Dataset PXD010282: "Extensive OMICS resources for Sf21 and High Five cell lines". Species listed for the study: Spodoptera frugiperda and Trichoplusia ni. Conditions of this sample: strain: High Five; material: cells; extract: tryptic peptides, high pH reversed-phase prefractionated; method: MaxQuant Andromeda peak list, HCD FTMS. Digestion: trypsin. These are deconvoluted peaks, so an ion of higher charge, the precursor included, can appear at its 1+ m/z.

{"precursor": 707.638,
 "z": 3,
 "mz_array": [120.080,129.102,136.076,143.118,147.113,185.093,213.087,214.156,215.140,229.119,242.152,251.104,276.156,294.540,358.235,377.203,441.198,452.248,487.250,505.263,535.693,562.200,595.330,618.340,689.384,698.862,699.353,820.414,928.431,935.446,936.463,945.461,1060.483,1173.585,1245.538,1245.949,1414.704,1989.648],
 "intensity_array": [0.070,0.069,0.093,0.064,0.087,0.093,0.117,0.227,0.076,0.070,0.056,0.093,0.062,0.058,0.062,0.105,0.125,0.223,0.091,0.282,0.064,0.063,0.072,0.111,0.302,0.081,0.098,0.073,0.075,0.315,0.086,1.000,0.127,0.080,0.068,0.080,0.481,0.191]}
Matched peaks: y1 at 147.113 | y2 at 276.156 | y3 at 377.203 | y4 at 505.263 | y5 at 618.340 | y6 at 689.384 | y7 at 820.414 | y8 at 935.446 | y1-18 at 129.102 | y4-18 at 487.250 | b2-18 at 213.087 | b4-18 at 441.198 | immonium Y at 136.076
First choice: ETLDYSDNTM(ox)DMAIQTEK, 90%
Formula: C86H137N21O37S2; Calculated monoisotopic mass: 2119.8926 Da; Intensity explained: 33%; Backbone bonds with an ion: 8 of 17; Observed mass: 2119.892 Da